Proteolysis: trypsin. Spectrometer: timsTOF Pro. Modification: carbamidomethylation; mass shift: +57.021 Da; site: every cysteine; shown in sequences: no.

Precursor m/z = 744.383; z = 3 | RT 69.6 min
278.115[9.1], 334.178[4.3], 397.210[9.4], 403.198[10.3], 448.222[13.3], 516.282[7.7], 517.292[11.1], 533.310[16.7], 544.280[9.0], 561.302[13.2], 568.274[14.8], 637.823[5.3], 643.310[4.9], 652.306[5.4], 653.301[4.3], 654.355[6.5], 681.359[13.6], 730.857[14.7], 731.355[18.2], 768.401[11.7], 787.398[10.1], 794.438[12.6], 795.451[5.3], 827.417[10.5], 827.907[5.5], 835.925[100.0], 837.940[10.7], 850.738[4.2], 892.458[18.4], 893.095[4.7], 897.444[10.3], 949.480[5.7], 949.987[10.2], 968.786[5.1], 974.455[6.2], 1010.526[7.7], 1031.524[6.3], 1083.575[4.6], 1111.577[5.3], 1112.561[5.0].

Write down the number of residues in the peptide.
20 amino acid residues.

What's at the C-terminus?
Lysine [K].

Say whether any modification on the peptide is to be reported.
None to report.

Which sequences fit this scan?
GLYNLPLGEYTIENHGAELK [99%]

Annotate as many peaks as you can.
517.292 [y(5)]; 654.355 [y(6)]; 768.401 [y(7)]; 897.444 [y(8)]; 1010.526 [y(9)]; 1111.577 [y(10)]; 637.823 [y(11)²⁺]; 730.857 [y(13)²⁺]; 787.398 [y(14)²⁺]; 835.925 [y(15)²⁺]; 892.458 [y(16)²⁺]; 949.480 [y(17)²⁺]; 334.178 [b(3)]; 448.222 [b(4)]; 561.302 [b(5)]; 827.417 [y(15)-NH3²⁺]; 544.280 [b(5)-NH3]; 533.310 [a(5)]; 278.115 [internal-YN]; 397.210 [internal-PLGE]; 731.355 [y(13)²⁺+i]; 949.987 [y(17)²⁺+i]

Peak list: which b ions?
b3, b4 and b5.